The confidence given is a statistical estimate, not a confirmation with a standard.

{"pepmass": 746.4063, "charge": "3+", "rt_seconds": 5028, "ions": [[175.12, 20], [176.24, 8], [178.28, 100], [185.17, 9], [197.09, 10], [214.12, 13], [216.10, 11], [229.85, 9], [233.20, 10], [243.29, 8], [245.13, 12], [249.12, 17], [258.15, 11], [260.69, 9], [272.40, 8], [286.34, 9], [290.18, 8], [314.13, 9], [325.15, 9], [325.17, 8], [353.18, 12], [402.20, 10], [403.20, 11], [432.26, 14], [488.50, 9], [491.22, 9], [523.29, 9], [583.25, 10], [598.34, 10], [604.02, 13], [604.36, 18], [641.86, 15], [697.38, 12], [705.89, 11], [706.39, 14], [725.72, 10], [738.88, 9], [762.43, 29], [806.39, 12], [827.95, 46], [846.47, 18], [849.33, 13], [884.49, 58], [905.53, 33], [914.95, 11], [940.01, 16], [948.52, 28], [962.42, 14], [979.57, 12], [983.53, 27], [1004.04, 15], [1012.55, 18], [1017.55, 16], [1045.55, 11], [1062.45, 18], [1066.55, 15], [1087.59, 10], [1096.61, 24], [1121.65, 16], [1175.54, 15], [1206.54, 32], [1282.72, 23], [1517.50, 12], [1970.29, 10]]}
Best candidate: VNQQLMLQSVLHVLSDREK, secure
Formula: C96H165N29O30S
Precursor mass error: -1.2 ppm
Backbone bonds with an ion: 12 of 18
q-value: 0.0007
Precursor neutral mass: 2236.197 Da
Peak identities:
| m/z | ion |
|---|---|
| 884.49 | y15++ |
| 827.95 | y14++ |
| 762.43 | y13++ |
| 948.52 | y16++ |
| 983.53 | y8+ |
| 1096.61 | y9+ |
| 1282.72 | y11+ |
| 1012.55 | y17++ |
| 846.47 | y7+ |
| 940.01 | y16-NH3++ |
| 641.86 | y11++ |
| 1004.04 | y17-NH3++ |
| 432.26 | y3+ |
| 706.39 | y12++ isotope |
| 214.12 | b2+ |
| 697.38 | y12-NH3++ |
| 258.15 | y2-H2O+ |
| 705.89 | y12++ |
| 197.09 | b2-NH3+ |
| 598.34 | y10++ |
| 325.15 | b3-NH3+ |

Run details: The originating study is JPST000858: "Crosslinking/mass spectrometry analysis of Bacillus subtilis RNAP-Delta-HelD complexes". Sample conditions: organism: Bacillus subtilis; material: purified RNA polymerase complex; genotype: RNAP from helD and rpoE (delta) deletion strain; treatment: delta added; extract: unfractionated digest (10%). The proteins underwent trypsin digestion. Acquisition instrument: Orbitrap Fusion Lumos.